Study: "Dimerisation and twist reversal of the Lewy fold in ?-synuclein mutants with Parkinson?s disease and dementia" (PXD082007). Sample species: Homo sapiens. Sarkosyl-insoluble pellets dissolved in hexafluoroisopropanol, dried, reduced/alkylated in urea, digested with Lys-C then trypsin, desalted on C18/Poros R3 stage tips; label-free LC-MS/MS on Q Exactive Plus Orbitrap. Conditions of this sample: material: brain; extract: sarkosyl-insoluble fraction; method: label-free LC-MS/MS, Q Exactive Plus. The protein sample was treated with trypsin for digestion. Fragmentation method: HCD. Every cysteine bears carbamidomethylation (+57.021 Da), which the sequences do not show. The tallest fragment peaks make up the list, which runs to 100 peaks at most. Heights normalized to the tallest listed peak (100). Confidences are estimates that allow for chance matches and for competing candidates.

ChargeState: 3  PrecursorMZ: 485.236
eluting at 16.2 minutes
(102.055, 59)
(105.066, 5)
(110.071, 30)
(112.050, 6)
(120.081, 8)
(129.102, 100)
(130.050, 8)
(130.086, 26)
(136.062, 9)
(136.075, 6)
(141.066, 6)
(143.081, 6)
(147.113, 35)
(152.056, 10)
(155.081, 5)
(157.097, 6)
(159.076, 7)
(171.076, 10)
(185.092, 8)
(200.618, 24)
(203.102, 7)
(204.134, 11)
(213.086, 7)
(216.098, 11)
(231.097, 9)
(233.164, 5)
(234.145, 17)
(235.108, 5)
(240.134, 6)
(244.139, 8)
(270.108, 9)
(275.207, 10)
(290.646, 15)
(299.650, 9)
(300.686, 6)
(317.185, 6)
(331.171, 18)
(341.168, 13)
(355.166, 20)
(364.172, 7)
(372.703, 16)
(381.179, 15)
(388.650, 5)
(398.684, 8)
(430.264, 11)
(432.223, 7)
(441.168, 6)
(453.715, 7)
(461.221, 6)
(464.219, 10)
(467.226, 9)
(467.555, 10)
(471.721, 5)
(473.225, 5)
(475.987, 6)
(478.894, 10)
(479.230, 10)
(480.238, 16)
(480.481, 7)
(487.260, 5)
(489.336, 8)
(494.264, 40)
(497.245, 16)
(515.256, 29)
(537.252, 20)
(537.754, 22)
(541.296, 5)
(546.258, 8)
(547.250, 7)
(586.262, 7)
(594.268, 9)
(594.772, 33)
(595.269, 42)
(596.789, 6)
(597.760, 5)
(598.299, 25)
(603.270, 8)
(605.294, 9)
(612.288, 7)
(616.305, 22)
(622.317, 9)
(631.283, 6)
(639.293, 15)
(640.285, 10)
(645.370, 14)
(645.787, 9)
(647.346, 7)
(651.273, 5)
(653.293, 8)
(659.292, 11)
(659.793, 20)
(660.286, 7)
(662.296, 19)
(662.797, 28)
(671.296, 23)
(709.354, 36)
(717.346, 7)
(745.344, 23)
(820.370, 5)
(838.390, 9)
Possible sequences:
1) SRSPSTESQLM(ox)SK: 99%
Formula: C57H100N18O24S; Calculated mass: 1452.6879 Da; Intensity explained: 42%; Source protein: Beta-adducin (ADD2, P35612); Protein positions: 528-540; Organism: Homo sapiens; Order taken from the database: S1-R2, P4-S5
Fragment ions:
imm E	102.055
y1-H2O	129.102
y1-NH3	130.086
y1	147.113
y2	234.145
b2	244.139
b6-H2O 2+	299.650
b3	331.171
b7-H2O 2+	364.172
y3	381.179
y4-CH4SO	430.264
y8-H2O 2+	461.221
b9-H2O 2+	471.721
prec-H2O 3+	479.230
a5	487.260
y4	494.264
b5-H2O	497.245
b5	515.256
b6-H2O	598.299
y5-NH3	605.294
b6	616.305
y5	622.317
b12-NH3 2+	645.787
y6	709.354
a7	717.346
b7	745.344
y7	838.390